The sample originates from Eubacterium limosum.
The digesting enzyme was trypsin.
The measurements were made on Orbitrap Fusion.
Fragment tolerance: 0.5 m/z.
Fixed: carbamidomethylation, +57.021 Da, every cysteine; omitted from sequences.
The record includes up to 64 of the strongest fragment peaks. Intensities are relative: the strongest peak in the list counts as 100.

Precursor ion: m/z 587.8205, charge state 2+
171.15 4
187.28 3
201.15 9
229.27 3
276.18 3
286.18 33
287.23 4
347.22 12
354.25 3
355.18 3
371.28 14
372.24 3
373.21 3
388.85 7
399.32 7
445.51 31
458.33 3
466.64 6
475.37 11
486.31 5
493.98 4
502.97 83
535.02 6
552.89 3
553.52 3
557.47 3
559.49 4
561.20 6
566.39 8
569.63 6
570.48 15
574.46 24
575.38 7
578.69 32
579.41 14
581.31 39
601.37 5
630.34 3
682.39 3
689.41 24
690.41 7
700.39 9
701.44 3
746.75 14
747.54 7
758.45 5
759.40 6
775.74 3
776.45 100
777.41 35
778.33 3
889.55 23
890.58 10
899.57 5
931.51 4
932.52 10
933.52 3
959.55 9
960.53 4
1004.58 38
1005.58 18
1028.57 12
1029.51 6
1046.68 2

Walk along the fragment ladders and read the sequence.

With a charge of 2+, the precursor at m/z 587.8205 amounts to 1173.626 Da as a neutral molecule.

y series, reading in from the C-terminus, initial value water plus a proton (19.018):
y2 276.18: +257.16 = a mass that would fit A + W, or C(+57.02) + P, or E + K/Q, or R + T
y3 347.22: +71.04 = A
y4 475.37: +128.15 = K/Q
y5 574.46: +99.09 = V
y6 689.41: +114.95 = D
y7 776.45: +87.04 = S
y8 889.55: +113.10 = L/I
y9 1004.58: +115.03 = D
From the final y ion to the whole peptide (MH+): 170.05 = a mass that would fit A + V, or G + L/I

Take a proton (1.007) as the start and read the b series from the N-terminus:
b2 171.15: +170.14 = a mass that would fit A + V, or G + L/I
b3 286.18: +115.03 = D
b4 399.32: +113.14 = L/I
b5 486.31: +86.99 = S
b6 601.37: +115.06 = D
b7 700.39: +99.02 = V
b9 899.57: +199.18 = a mass that would fit A + K/Q
b10 1028.57: +129.00 = E
Remainder from the last b ion to MH+ minus water: 128.05 = K/Q

The steps fix [gap 170.14]DLSDV(K/Q)AE(K/Q), where a mass stands for residues that they leave open. I and L are not distinguished.

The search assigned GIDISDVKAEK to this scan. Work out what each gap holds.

170.14: GI, 170.106 by calculation
Peptide mass: 1173.624 Da (calculated).

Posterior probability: 99%
Fragment assignments: 171.15 b2 | 276.18 y2 | 286.18 b3 | 347.22 y3 | 371.28 a4 | 388.85 y7²⁺ | 399.32 b4 | 445.51 y8²⁺ | 475.37 y4 | 486.31 b5 | 502.97 y9²⁺ | 557.47 y5-NH3 | 559.49 y10²⁺ | 574.46 y5 | 575.38 y5 13C | 578.69 prec-H2O²⁺ | 601.37 b6 | 682.39 b7-H2O | 689.41 y6 | 690.41 y6 13C | 700.39 b7 | 701.44 b7 13C | 758.45 y7-H2O | 759.40 y7-NH3 | 776.45 y7 | 777.41 y7 13C | 889.55 y8 | 890.58 y8 13C | 899.57 b9 | 1004.58 y9 | 1005.58 y9 13C | 1028.57 b10 | 1029.51 b10 13C